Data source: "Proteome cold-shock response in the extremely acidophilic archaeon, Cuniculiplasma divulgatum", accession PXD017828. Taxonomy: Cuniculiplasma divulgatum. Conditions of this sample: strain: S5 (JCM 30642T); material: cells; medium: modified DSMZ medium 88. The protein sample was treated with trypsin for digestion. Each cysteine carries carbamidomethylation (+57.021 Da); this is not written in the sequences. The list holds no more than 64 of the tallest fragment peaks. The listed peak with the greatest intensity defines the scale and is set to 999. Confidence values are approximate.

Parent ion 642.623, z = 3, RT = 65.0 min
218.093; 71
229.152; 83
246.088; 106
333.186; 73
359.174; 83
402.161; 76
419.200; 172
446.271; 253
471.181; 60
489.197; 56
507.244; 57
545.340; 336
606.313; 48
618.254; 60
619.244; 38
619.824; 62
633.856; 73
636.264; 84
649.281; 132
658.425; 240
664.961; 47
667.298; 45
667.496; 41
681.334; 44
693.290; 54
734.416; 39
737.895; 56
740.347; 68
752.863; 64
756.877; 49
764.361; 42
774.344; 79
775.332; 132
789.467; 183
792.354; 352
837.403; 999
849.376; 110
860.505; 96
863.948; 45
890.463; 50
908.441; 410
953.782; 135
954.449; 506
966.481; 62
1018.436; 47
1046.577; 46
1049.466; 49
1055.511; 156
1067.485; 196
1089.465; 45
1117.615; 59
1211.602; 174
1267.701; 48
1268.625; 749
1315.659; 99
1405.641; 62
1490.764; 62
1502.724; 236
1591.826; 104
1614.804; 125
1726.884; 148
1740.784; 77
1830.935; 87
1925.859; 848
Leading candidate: no confident match